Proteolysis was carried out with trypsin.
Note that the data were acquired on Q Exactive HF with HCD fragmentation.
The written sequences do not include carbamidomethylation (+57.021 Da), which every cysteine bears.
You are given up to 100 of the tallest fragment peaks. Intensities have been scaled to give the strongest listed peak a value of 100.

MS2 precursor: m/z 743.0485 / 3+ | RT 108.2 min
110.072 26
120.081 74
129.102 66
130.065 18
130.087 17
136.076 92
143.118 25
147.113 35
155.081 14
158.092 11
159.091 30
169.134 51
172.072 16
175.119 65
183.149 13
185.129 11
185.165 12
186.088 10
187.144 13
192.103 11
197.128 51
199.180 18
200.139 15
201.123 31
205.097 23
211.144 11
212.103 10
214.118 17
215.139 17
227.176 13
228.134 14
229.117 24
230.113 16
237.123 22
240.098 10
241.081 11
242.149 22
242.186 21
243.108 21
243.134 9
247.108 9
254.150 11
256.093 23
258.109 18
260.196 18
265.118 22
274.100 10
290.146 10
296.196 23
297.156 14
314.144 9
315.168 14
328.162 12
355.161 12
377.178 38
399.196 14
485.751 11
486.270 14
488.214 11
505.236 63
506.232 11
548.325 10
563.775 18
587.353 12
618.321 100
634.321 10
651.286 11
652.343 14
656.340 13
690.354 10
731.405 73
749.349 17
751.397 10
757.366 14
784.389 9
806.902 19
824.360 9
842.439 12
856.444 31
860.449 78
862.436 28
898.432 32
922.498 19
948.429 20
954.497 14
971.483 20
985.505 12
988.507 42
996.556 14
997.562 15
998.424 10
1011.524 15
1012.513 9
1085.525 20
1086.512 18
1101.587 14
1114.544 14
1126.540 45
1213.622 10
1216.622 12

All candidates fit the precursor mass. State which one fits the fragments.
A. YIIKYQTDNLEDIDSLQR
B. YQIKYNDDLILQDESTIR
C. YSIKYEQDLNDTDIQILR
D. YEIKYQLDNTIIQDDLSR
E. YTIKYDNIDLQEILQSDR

The answer is YTIKYDNIDLQEILQSDR, option E.

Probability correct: 0.99
Annotated peaks: 136.076: imm(Y) | 158.092: y1-NH3 | 175.119: y1 | 237.123: a2 | 247.108: b2-H2O | 265.118: b2 | 290.146: y2 | 377.178: y3 | 485.751: y8-H2O(2+) | 488.214: y4-NH3 | 505.236: y4 | 563.775: b9(2+) | 618.321: y5 | 731.405: y6 | 784.389: b6 | 842.439: y7-H2O | 860.449: y7 | 898.432: b7 | 971.483: y8-NH3 | 988.507: y8 | 1011.524: b8 | 1101.587: y9 | 1126.540: b9 | 1216.622: y10